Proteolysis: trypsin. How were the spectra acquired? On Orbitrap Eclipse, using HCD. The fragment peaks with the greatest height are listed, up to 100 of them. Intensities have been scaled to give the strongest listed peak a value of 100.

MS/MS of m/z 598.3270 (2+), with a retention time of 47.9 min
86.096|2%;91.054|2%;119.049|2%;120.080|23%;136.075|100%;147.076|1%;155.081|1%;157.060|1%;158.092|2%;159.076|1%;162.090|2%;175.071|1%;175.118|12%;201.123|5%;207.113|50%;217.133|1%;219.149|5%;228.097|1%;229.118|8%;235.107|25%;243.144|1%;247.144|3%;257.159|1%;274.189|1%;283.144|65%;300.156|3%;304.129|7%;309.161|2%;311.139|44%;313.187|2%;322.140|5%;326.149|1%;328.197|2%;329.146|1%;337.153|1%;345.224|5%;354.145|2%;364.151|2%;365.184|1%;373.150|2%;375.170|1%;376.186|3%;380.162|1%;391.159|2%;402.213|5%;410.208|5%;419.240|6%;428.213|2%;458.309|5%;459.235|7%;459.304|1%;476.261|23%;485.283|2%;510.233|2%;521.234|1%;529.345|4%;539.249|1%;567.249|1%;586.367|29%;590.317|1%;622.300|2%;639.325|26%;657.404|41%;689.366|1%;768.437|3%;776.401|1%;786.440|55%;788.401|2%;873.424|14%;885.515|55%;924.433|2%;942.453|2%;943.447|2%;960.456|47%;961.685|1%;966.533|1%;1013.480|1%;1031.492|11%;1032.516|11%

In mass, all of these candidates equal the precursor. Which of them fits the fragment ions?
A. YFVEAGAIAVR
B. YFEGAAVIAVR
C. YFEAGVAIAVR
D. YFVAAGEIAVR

It is A, YFVEAGAIAVR. Matches among the b and y ions: 12 for A, 6 for B, 7 for C and 8 for D.

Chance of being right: 99%
Assignments: 86.096 = imm(L/I) | 120.080 = imm(F) | 136.075 = imm(Y) | 158.092 = y1-NH3 | 175.118 = y1 | 201.123 = VE-CO internal | 219.149 = FV-CO internal | 229.118 = VE internal | 247.144 = FV internal | 257.159 = y2-NH3 | 274.189 = y2 | 283.144 = a2 | 300.156 = VEA internal | 311.139 = b2 | 313.187 = AGAI internal | 328.197 = y3-NH3 | 329.146 = EAGA internal | 345.224 = y3 | 376.186 = FVE internal | 410.208 = b3 | 458.309 = y4 | 521.234 = b4-H2O | 529.345 = y5 | 539.249 = b4 | 586.367 = y6 | 657.404 = y7 | 768.437 = y8-H2O | 786.440 = y8 | 885.515 = y9
Likely also present: YASSFYGPFR/2 at m/z 597.78, with 235.107 = b2 | 322.140 = b3 | 419.240 = y3 | 476.261 = y4 | 639.325 = y5 | 873.424 = y7 | 960.456 = y8 | 1031.492 = y9